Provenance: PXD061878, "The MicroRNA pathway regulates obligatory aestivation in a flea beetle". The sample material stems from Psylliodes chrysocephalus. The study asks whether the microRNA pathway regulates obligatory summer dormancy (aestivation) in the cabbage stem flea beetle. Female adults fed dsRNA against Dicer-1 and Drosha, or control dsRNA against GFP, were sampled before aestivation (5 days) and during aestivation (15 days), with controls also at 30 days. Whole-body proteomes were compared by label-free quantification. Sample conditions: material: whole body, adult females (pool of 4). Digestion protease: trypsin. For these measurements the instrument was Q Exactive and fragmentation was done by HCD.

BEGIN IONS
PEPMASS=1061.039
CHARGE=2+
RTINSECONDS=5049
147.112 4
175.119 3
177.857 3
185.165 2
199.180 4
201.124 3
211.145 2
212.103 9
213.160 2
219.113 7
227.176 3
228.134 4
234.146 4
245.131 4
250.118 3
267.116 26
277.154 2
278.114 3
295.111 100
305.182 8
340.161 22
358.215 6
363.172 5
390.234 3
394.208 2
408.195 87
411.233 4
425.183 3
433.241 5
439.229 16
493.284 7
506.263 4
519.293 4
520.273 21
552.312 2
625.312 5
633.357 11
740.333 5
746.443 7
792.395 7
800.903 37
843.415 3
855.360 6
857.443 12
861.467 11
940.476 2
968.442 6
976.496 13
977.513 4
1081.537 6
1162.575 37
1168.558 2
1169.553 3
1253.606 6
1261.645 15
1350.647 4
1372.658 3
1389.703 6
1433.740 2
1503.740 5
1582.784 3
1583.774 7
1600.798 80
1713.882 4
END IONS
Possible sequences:
#1 YMLLPNQVWDDIISQASK [high, 99%]
Modified residues: none; Elemental formula: C96H149N23O29S; Intensity explained: 84%; Source protein: Exportin-1 (PSYICH_LOCUS2329, A0A9P0G988); Neutral mass: 2120.063 Da; Residues whose order the peaks leave open: Y1-M2
Marked peaks:
- y1, 147.11
- int LL-CO, 199.18
- int IS, 201.12
- int LP, 211.15
- int PN, 212.10
- int LL, 227.18
- int QV, 228.13
- y2, 234.15
- int ML, 245.13
- a2, 267.12
- b2, 295.11
- y3, 305.18
- int PNQ, 340.16
- int MLL, 358.22
- b3, 408.20
- y4, 433.24
- int PNQV, 439.23
- y5, 520.27
- int PNQVW, 625.31
- y6, 633.36
- int PNQVWD, 740.33
- y7, 746.44
- y14-NH3^2+, 792.40
- y14^2+, 800.90
- b7-NH3, 843.42
- y15^2+, 857.44
- y8, 861.47
- y9, 976.50
- y10, 1162.58
- y11, 1261.65
- y12, 1389.70
- y13, 1503.74
- y14-H2O, 1582.78
- y14, 1600.80
- y15, 1713.88